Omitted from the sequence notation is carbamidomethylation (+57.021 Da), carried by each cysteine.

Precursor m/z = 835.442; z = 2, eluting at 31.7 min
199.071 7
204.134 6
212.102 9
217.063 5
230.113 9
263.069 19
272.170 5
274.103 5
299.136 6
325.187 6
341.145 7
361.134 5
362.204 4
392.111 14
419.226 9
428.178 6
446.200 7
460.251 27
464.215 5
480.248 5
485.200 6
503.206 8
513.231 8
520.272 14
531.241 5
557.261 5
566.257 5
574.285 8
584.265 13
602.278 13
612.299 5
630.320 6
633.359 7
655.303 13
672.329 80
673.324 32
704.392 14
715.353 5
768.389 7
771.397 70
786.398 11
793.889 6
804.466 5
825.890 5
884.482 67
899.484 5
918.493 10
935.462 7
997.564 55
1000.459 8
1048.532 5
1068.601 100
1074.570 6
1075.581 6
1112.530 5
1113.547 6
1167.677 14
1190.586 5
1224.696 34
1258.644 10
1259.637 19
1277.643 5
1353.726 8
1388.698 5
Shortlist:
1. AASSEGVALIVPDTSPR - 0.99
PTMs: none | Monoisotopic mass: 1668.8683 Da | Matched intensity: 66% | Bonds covered: 11 of 16 | Observed mass: 1668.869 Da
Ions assigned: 212.102 is b3-H2O, 230.113 is b3, 272.170 is y2, 274.103 is internal SEG, 299.136 is b4-H2O, 361.134 is internal SSEG, 428.178 is b5-H2O, 460.251 is y4, 485.200 is b6-H2O, 503.206 is b6, 557.261 is y5-H2O, 574.285 is a7, 584.265 is b7-H2O, 602.278 is b7, 655.303 is b8-H2O, 672.329 is y6, 768.389 is b9-H2O, 771.397 is y7, 786.398 is b9, 884.482 is y8, 899.484 is b10, 997.564 is y9, 1068.601 is y10, 1167.677 is y11, 1224.696 is y12, 1353.726 is y13

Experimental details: The sample comes from Nicotiana benthamiana. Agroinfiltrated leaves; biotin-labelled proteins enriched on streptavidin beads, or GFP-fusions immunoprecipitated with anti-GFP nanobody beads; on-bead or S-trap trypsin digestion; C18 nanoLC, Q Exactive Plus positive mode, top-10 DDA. Experimental condition: material: leaf; treatment: biotin labelling; time: 2 h; extract: streptavidin enrichment of biotinylated proteins. Digested with trypsin. Fragmentation: HCD.